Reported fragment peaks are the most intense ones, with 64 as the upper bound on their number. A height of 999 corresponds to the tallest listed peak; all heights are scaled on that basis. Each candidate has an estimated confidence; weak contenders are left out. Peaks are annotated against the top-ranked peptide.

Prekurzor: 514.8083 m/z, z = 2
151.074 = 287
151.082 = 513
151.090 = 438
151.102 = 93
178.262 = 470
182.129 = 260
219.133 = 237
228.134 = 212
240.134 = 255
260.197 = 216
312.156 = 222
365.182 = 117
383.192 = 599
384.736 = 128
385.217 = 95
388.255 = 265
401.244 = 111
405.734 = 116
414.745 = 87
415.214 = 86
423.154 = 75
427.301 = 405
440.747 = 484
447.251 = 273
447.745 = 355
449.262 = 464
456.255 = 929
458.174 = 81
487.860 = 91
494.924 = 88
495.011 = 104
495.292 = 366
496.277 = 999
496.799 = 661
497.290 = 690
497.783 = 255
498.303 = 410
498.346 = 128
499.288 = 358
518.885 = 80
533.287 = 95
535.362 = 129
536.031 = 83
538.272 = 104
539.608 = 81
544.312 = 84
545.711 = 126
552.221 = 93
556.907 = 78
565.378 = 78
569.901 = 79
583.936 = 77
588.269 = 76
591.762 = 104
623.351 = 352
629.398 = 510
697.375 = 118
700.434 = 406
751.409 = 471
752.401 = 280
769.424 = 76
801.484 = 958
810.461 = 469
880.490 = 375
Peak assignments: 260.197: y2; 388.255: y3; 629.398: y5; 700.434: y6; 801.484: y7; 401.244: y7 2+; 228.134: b2; 769.424: b7; 449.262: b8 2+; 498.303: y4-H2O; 499.288: y4-NH3; 312.156: b3-NH3; 383.192: b4-NH3; 495.292: b5-H2O; 496.277: b5-NH3; 623.351: b6-H2O; 751.409: b7-H2O; 880.490: b8-NH3; 440.747: b8-NH3 2+; 385.217: int. QQK
Possible identities: {"QVTALQQKI": "99%"}
Modified residues: none | Elemental formula: C45H81N13O14 | Matched intensity: 46% | Bonds covered: 6 of 8 | Measured neutral mass: 1027.602 Da | Residues whose order the peaks leave open: Q1-V2, L5-Q6

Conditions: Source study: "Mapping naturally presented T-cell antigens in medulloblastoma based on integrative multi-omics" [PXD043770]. The analysed material came from Homo sapiens. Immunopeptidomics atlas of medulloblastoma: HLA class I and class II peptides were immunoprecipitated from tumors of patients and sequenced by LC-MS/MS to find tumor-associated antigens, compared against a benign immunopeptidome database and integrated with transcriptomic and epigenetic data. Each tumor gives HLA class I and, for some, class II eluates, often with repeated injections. Sample conditions: material: brain tumor tissue; clinical group: medulloblastoma; extract: HLA class I immunoprecipitation (W6/32). No protease was added before measurement. Spectra were recorded on Orbitrap Fusion Lumos using CID fragmentation.